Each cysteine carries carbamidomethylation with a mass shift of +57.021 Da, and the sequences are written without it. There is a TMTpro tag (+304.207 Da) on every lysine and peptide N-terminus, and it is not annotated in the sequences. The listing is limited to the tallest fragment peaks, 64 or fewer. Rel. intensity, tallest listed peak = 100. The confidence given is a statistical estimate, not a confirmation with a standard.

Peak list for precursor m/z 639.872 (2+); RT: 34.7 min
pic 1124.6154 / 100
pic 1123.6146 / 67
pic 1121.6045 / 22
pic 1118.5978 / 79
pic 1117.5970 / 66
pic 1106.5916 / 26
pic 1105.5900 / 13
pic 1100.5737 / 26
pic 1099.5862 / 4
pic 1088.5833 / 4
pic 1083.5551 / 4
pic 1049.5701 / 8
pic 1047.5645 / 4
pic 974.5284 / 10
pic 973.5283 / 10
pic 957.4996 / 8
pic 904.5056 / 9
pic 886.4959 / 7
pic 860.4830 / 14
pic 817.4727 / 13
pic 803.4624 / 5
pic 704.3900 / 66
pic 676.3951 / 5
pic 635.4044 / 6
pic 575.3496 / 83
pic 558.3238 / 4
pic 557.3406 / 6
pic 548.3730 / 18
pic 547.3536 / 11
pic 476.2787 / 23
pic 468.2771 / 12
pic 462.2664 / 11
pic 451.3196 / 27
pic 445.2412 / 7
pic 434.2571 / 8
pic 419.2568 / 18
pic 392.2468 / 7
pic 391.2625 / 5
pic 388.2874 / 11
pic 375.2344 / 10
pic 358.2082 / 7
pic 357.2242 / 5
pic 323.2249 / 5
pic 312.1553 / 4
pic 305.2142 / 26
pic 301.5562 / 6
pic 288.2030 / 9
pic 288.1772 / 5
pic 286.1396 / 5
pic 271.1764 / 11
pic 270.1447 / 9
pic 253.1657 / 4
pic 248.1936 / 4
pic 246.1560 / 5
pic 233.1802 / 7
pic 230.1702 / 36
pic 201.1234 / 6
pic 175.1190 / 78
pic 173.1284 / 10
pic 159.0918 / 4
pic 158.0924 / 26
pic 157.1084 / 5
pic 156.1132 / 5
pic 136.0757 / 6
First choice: NGVELSSLR, 99%
Mods: only the fixed ones
Calculated mass: 1277.7264 Da
Intensity explained: 45%
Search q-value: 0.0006
Protein: GRIP1-associated protein 1 (Gripap1, Q9JHZ4)
Protein positions: 34-42
Species: Rattus norvegicus
Residues whose order the peaks leave open: none
Peak labels: b3 (575.35), y1 (175.12), b4 (704.39), tag ion (305.21), y1-NH3 (158.09), b2 (476.28), b1 (419.26), y8 (860.48), b5 (817.47), a3 (547.35), y4 (462.27), y2-NH3 (271.18), int LS-CO (173.13), y3 (375.23), b7-H2O (973.53), b7-H2O isotope (974.53), y2 (288.20), b6 (904.51), y4-NH3 (445.24), y3-NH3 (358.21), b6-H2O (886.50), int LS (201.12), b3-H2O (557.34), a4 (676.40), y1-H2O (157.11), y5 2+ (288.18), y3-H2O (357.22), int GVE (286.14), y7 (803.46), a1 (391.26), b3-NH3 (558.32)

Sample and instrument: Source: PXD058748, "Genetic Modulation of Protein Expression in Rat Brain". Sample from Rattus norvegicus. Sample conditions: material: whole brain. Cleavage enzyme: trypsin. Fragmentation was carried out by HCD, with Orbitrap Fusion as the instrument.